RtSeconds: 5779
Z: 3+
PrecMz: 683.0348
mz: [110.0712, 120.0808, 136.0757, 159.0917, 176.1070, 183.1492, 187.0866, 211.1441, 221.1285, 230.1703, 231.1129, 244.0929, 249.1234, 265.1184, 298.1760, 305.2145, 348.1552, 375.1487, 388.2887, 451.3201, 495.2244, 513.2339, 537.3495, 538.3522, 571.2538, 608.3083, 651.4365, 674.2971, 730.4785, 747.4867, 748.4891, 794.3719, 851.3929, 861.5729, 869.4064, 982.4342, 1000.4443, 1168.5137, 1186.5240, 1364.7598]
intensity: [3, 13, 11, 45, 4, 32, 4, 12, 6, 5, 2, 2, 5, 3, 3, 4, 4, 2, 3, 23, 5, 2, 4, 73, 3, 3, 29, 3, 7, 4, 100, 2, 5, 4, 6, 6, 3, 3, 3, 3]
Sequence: FTYTLGEGMWLPLSK(+304.21) (confidence 99%)
Modifications: a TMTpro tag on K15; Error: +0.2 ppm; Explained intensity: 92%; Backbone bonds with an ion: 10 of 14; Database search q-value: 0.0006; Protein match: RCG46046 (Astn1, A6ID38); Position in protein: 542-556; Protein's organism: Rattus norvegicus; Precursor neutral mass: 2046.083 Da; Order not fixed by the main ion series: F1-T2, Y3-T4, L5-G6, E7-G8
Fragment ions:
Imm-F: 120.0808
Imm-Y: 136.0757
Imm-W: 159.0917
internal LP-CO: 183.1492
internal LP: 211.1441
a(2): 221.1285
b(2)-H2O: 231.1129
internal GEG: 244.0929
b(2): 249.1234
internal TY: 265.1184
internal PLS: 298.1760
whole tag: 305.2145
internal GMW: 375.1487
y(1): 451.3201
b(4)-H2O: 495.2244
b(4): 513.2339
y(2): 538.3522
b(5)-H2O: 608.3083
y(3): 651.4365
y(4)-H2O: 730.4785
y(4): 748.4891
b(7)-H2O: 794.3719
b(8)-H2O: 851.3929
y(5): 861.5729
b(8): 869.4064
b(9)-H2O: 982.4342
b(9): 1000.4443
b(10)-H2O: 1168.5137
b(10): 1186.5240
y(9): 1364.7598

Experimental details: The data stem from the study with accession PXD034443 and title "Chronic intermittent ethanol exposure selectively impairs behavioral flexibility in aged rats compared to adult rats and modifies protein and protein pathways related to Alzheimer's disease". Sample species: Rattus norvegicus. Sample details: material: hippocampus; time: young adult (8 weeks old at start); tmt mix: ethanol gavage and water gavage rats; fraction: 14. Digestion was done with trypsin. The peptides were measured on Q Exactive HF.